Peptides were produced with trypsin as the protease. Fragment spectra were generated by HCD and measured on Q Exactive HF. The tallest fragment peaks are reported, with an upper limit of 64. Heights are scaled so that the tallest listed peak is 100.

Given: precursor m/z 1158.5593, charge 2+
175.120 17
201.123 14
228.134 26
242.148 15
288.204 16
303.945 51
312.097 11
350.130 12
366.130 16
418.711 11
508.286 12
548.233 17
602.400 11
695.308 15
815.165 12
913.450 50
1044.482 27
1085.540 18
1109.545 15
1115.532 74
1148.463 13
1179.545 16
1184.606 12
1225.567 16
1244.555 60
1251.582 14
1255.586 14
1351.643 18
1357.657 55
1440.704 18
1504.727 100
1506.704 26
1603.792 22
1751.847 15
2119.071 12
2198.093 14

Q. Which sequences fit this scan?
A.
  SIYSDFVFLEAMYNQGYIR - 99%

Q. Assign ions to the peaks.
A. 175.120 y1, 201.123 b2, 288.204 y2, 366.130 int. YSD, 508.286 y4, 548.233 b5-H2O, 695.308 b6-H2O, 913.450 y7, 1044.482 y8, 1115.532 y9, 1244.555 y10, 1357.657 y11, 1504.727 y12, 1603.792 y13

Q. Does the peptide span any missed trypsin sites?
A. No missed sites.

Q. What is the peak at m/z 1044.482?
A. The peak at m/z 1044.482 is y8: the last 8 residues (MYNQGYIR), charge 1+.